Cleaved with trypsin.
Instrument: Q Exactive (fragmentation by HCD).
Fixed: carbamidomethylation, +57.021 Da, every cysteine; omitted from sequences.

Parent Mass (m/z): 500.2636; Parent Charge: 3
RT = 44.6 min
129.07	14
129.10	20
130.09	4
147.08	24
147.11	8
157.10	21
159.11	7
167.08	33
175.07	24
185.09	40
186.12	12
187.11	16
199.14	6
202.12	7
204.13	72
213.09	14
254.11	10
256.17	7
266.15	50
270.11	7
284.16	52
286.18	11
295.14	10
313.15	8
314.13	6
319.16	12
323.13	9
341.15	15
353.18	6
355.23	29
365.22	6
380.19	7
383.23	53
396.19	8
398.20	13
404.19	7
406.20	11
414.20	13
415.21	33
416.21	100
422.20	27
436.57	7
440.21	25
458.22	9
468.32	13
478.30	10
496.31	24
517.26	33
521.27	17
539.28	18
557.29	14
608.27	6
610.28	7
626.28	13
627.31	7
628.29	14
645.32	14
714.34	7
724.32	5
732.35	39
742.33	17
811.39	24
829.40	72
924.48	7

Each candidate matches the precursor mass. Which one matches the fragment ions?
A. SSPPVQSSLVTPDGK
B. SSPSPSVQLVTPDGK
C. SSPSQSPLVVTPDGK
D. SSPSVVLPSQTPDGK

Result: D, SSPSVVLPSQTPDGK. Count of matched b and y ions: 7 for A, 7 for B, 6 for C and 12 for D.

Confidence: confident
Marked peaks: 147.11 [y1], 204.13 [y2], 319.16 [y3], 416.21 [y4], 517.26 [y5], 645.32 [y6], 732.35 [y7], 829.40 [y8], 415.21 [y8^2], 175.07 [b2], 458.22 [b5], 557.29 [b6], 129.10 [y1-H2O], 130.09 [y1-NH3], 186.12 [y2-H2O], 187.11 [y2-NH3], 398.20 [y4-H2O], 627.31 [y6-H2O], 628.29 [y6-NH3], 714.34 [y7-H2O], 811.39 [y8-H2O], 406.20 [y8-H2O^2], 924.48 [y9-H2O], 254.11 [b3-H2O], 341.15 [b4-H2O], 440.21 [b5-H2O], 539.28 [b6-H2O], 147.08 [a2], 157.10 [int SP-CO], 167.08 [int SP-H2O], 185.09 [int SP], 199.14 [int VV], 213.09 [int PD], 266.15 [int PSV-H2O], 270.11 [int PDG], 284.16 [int PSV], 286.18 [int SVV], 295.14 [int PSQ-H2O], 313.15 [int PSQ], 314.13 [int TPD], 383.23 [int PSVV], 414.20 [int PSQT], 496.31 [int PSVVL], 626.28 [int PSQTPD]